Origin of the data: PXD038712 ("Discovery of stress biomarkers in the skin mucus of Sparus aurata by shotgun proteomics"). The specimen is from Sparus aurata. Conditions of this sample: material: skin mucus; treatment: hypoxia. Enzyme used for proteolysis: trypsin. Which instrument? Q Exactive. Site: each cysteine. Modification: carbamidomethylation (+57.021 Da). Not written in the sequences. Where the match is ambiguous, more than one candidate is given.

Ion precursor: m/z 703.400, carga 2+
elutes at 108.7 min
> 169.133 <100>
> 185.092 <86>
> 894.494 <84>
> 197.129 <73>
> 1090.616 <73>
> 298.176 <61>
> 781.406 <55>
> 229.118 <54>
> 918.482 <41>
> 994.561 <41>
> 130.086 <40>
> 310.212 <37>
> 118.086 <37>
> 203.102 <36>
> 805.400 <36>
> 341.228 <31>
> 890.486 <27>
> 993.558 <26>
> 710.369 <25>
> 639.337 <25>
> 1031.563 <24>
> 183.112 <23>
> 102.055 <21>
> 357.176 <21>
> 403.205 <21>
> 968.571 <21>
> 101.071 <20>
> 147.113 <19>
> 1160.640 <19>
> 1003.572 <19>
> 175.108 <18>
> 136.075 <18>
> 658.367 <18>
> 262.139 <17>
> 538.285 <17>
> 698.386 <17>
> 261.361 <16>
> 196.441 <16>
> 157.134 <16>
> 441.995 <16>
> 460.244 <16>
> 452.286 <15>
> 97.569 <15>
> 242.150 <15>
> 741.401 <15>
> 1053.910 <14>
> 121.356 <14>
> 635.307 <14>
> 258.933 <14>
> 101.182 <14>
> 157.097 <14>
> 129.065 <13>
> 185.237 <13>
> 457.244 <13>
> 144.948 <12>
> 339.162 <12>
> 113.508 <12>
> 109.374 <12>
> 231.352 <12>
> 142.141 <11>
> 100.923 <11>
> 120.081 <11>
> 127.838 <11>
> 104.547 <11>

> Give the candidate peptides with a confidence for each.
TTLPVIAATYLDK
Confidence in the match: high

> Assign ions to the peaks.
147.113 [y1], 262.139 [y2], 538.285 [y4], 639.337 [y5], 710.369 [y6], 781.406 [y7], 894.494 [y8], 993.558 [y9], 1090.616 [y10], 203.102 [b2], 130.086 [y1-NH3], 185.092 [b2-H2O], 298.176 [b3-H2O], 175.108 [a2], 310.212 [int LPV], 452.286 [int PVIAA], 136.075 [Y immonium]